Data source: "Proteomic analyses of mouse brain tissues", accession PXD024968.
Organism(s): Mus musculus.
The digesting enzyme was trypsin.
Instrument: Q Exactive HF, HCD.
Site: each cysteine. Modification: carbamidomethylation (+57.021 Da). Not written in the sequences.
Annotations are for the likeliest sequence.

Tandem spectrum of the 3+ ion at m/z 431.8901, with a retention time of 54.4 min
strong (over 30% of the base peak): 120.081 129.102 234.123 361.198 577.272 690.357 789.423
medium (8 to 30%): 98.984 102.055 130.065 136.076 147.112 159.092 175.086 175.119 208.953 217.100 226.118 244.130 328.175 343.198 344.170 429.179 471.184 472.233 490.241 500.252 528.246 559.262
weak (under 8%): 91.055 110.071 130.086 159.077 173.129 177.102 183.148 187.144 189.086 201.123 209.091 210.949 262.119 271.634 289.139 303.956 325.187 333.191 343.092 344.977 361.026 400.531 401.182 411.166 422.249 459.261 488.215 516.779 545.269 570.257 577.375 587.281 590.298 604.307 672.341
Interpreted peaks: 102.06 = imm(E); 120.08 = imm(F); 159.09 = imm(W); 173.13 = internal-LS-CO; 175.12 = y1; 201.12 = internal-LS; 234.12 = a2; 244.13 = internal-DK; 262.12 = b2; 289.14 = y4++; 343.20 = internal-DKV; 344.17 = y2-NH3; 361.20 = y2; 459.26 = y7++; 472.23 = y3-H2O; 488.22 = b4-NH3; 490.24 = y3; 516.78 = y8++; 559.26 = y4-H2O; 577.27 = y4; 587.28 = b5-NH3; 604.31 = b5; 672.34 = y5-H2O; 690.36 = y5; 789.42 = y6
Ranked matches: {"NFDKVLSEWR": 0.99}
Calculated mass: 1292.6513 Da
Share of listed intensity explained: 60%
Cleavages seen: 8 of 9
Taxon: Mus musculus
Observed mass: 1292.648 Da
Order taken from the database: N1-F2